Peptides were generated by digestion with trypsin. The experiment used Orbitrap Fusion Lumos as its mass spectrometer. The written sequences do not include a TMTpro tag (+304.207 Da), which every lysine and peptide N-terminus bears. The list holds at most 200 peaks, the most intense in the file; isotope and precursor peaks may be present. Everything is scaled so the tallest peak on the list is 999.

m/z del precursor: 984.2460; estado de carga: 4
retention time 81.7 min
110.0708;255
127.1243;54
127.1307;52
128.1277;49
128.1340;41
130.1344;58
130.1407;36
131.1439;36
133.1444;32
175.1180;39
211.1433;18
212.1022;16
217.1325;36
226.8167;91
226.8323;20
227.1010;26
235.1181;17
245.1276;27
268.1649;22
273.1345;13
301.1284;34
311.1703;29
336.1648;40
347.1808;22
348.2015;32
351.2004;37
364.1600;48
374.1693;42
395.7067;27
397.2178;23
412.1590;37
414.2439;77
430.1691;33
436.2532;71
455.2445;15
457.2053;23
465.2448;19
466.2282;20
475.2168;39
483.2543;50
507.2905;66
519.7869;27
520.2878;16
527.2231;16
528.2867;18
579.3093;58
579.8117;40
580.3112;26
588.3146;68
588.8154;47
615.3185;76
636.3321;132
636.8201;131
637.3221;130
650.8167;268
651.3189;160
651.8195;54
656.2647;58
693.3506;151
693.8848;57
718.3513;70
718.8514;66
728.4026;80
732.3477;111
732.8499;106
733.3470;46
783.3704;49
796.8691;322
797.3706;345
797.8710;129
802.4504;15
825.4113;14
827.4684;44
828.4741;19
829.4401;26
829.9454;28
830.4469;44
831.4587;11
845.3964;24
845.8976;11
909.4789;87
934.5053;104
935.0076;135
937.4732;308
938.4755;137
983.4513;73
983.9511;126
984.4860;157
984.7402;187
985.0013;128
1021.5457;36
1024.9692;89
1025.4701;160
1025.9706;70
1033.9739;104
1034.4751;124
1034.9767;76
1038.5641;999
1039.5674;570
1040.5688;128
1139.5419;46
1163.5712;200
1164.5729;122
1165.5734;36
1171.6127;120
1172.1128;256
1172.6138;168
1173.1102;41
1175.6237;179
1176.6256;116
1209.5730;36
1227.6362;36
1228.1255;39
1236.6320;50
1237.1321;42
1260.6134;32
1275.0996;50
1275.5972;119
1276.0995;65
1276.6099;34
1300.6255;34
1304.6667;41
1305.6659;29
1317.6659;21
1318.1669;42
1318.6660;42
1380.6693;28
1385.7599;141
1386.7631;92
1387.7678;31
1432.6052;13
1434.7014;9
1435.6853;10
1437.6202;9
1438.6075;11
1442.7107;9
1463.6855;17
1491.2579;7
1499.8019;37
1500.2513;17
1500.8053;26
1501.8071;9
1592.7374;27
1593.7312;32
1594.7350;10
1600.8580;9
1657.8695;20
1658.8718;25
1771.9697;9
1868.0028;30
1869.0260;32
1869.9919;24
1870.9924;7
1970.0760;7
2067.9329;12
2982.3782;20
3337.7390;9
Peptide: MAEGPFPEHYEPFETPLGTNPLHPNVISNPAAR
Estimated confidence: high, 99%
Modified residues: only the fixed ones; Error: +1.7 ppm
Fragment assignments:
- 175.1180: y1
- 414.2439: y4
- 528.2867: y5
- 615.3185: y6
- 728.4026: y7
- 827.4684: y8
- 1038.5641: y10
- 519.7869: y10^2
- 1175.6237: y11
- 588.3146: y11^2
- 1385.7599: y13
- 1499.8019: y14
- 1600.8580: y15
- 1657.8695: y16
- 829.4401: y16^2
- 1868.0028: y18
- 934.5053: y18^2
- 1171.6127: y22^2
- 1317.6659: y24^2
- 825.4113: y30^4
- 436.2532: b1
- 507.2905: b2
- 636.3321: b3
- 693.3506: b4
- 937.4732: b6
- 1163.5712: b8
- 1300.6255: b9
- 650.8167: b9^2
- 1463.6855: b10
- 732.3477: b10^2
- 1592.7374: b11
- 796.8691: b11^2
- 845.3964: b12^2
- 1033.9739: b15^2
- 1275.0996: b20^2
- 397.2178: y4-NH3
- 1021.5457: y10-NH3
- 579.3093: y11-H2O^2
- 1024.9692: b15-H2O^2
- 909.4789: a6
- 1435.6853: a10
- 211.1433: PL internal
- 212.1022: NP internal
- 217.1325: PF-CO internal
- 227.1010: PE internal
- 235.1181: HP internal
- 245.1276: PF internal
- 268.1649: PLG internal
- 273.1345: HY-CO internal
- 301.1284: HY internal
- 311.1703: PNV internal
- 348.2015: PLH internal
- 364.1600: PEH internal
- 374.1693: FPE internal
- 412.1590: EHY-H2O internal
- 430.1691: EHY internal
- 475.2168: PFET internal
- 483.2543: PLGTN internal
- 527.2231: PEHY internal
- 656.2647: PEHYE internal
- 110.0708: Imm-H
- 127.1243: reporter
- 127.1307: reporter
- 128.1277: reporter
- 128.1340: reporter
- 130.1344: reporter
- 130.1407: reporter
- 131.1439: reporter
- 133.1444: reporter
- 520.2878: y10^2 13C
- 579.8117: y11-H2O^2 13C
- 580.3112: y11-H2O^2 13C2
- 588.8154: y11^2 13C
- 651.3189: b9^2 13C
- 651.8195: b9^2 13C2
- 732.8499: b10^2 13C
- 733.3470: b10^2 13C2
- 797.3706: b11^2 13C
- 797.8710: b11^2 13C2
- 828.4741: y8 13C
- 829.9454: y16^2 13C
- 830.4469: y16^2 13C2
- 845.8976: b12^2 13C
- 935.0076: y18^2 13C
- 938.4755: b6 13C
- 1025.4701: b15-H2O^2 13C
- 1025.9706: b15-H2O^2 13C2
- 1034.4751: b15^2 13C
- 1034.9767: b15^2 13C2
- 1039.5674: y10 13C
- 1040.5688: y10 13C2
- 1164.5729: b8 13C
- 1165.5734: b8 13C2
- 1172.1128: y22^2 13C
- 1172.6138: y22^2 13C2
- 1173.1102: y22^2 13C3
- 1176.6256: y11 13C
- 1275.5972: b20^2 13C
- 1276.0995: b20^2 13C2
- 1276.6099: b20^2 13C3
- 1318.1669: y24^2 13C
- 1318.6660: y24^2 13C2
- 1386.7631: y13 13C
- 1387.7678: y13 13C2
- 1500.8053: y14 13C
- 1501.8071: y14 13C2
- 1593.7312: b11 13C
- 1594.7350: b11 13C2
- 1658.8718: y16 13C